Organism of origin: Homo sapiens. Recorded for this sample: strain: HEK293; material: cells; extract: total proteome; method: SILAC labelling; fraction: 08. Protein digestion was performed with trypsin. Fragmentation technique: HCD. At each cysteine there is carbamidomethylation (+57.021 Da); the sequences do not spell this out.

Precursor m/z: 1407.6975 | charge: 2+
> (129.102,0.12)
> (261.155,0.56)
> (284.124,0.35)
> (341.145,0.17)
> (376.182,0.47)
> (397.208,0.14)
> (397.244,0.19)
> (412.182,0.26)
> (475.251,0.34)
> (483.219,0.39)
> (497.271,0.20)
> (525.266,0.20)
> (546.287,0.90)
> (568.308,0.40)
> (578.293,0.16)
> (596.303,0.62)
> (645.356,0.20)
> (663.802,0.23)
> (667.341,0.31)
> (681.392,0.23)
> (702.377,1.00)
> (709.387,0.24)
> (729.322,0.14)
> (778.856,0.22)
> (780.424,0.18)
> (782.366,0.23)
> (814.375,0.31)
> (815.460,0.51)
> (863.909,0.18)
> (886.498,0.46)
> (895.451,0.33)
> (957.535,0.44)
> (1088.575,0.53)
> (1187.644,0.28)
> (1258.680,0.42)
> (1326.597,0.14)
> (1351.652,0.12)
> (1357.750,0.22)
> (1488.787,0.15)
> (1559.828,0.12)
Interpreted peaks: 261.16 -> y3, 376.18 -> y4, 475.25 -> y5, 546.29 -> y6, 645.36 -> y7, 702.38 -> y8, 815.46 -> y9, 886.50 -> y10, 957.54 -> y11, 1088.58 -> y12, 1187.64 -> y13, 1258.68 -> y14, 1357.75 -> y15, 1488.79 -> y16, 1559.83 -> y17, 397.21 -> b4, 525.27 -> b6, 596.30 -> b7, 709.39 -> b8, 780.42 -> b9, 895.45 -> b10, 1326.60 -> b14, 129.10 -> y1-H2O, 578.29 -> b7-H2O, 497.27 -> a6, 568.31 -> a7, 681.39 -> a8, 284.12 -> internal PGE, 341.15 -> internal PGEG, 412.18 -> internal PGEGA, 483.22 -> internal PGEGAA
Peptide call: LPGEGAALADACEAMVAVMAALGVAVDGGK (very strong, 99%)
PTMs: only the fixed ones; Chemical formula: C119H200N32O40S3; Precursor mass error: +1.5 ppm; Bond coverage: 21 of 29; Source protein: Phosphoribosylformylglycinamidine synthase (PFAS, O15067); Taxon: Homo sapiens; Observed mass: 2813.380 Da; Residues the ladder does not order: L1-E4, G5-A6, A11-E13, G28-K30